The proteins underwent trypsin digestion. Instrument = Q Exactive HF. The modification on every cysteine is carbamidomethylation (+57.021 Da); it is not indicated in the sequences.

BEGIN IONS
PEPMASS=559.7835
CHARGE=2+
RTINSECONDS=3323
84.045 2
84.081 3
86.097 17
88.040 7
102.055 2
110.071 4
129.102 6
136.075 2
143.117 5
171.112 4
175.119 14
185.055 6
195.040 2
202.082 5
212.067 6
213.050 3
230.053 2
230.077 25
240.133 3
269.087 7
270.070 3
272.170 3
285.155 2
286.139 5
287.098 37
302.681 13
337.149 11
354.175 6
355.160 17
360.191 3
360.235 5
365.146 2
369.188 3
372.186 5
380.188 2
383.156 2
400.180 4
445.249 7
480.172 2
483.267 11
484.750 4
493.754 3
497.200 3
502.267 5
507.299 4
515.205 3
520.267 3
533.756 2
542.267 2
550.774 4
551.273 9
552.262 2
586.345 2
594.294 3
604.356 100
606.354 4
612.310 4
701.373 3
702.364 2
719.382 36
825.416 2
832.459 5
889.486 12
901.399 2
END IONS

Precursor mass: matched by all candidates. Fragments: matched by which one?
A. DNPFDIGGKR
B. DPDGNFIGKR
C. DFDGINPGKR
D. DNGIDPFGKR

Option D: DNGIDPFGKR.

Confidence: near certain
Assignments:
84.081	imm. K-NH3
86.097	imm. L/I
88.040	a1
143.117	GI-CO internal
171.112	GI internal
175.119	y1
202.082	a2
212.067	b2-H2O
213.050	b2-NH3
230.077	b2
269.087	b3-H2O
270.070	b3-NH3
285.155	NGI internal
286.139	GID internal
287.098	b3
302.681	y5++
360.191	y6++
360.235	y3
372.186	a4
383.156	b4-NH3
400.180	b4
445.249	y8++
493.754	y9-NH3++
497.200	b5-H2O
502.267	y9++
507.299	y4
515.205	b5
550.774	precursor-H2O++
551.273	precursor-NH3++
604.356	y5
701.373	y6-H2O
702.364	y6-NH3
719.382	y6
832.459	y7
889.486	y8